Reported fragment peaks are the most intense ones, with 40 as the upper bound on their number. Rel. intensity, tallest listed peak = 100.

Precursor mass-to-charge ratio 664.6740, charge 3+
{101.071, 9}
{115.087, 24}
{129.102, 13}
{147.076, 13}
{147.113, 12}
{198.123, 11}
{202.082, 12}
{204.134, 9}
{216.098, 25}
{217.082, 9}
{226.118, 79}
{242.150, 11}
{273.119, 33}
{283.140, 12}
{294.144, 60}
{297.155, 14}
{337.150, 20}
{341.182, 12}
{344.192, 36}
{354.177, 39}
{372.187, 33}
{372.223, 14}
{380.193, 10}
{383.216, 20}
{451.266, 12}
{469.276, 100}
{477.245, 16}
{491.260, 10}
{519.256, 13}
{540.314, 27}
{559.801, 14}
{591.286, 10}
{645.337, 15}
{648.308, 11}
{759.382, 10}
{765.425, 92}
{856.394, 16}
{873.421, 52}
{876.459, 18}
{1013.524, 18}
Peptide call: PQGPPPAGGNPQQPQAPPAGK as its M+1 isotope, 90%
Species: Homo sapiens
Observed mass: 1991.000 Da (M+1 peak)
Order not fixed by the main ion series: P1-Q2, P6-A7, P11-Q13, P14-Q15, P18-A19
Fragment assignments: {"101.07": "Q immonium", "129.10": "y(1)-H2O", "147.11": "y(1)", "198.12": "a(2)", "204.13": "y(2)", "226.12": "b(2)", "283.14": "b(3)", "297.16": "internal-PQA", "354.18": "internal-PQQ", "372.22": "y(4)", "380.19": "b(4)", "383.22": "y(8)++", "469.28": "y(5)", "477.25": "b(5)", "491.26": "internal-PQAPP", "540.31": "y(6)", "559.80": "y(11)++", "645.34": "b(7)", "759.38": "b(9)", "765.43": "y(8)", "856.39": "b(10)-NH3", "873.42": "b(10)", "876.46": "y(9)-NH3"}

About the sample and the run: Organism of origin: Homo sapiens. Sample conditions: material: saliva; clinical group: healthy; fraction: 6. Digest: trypsin. Dissociation method: HCD.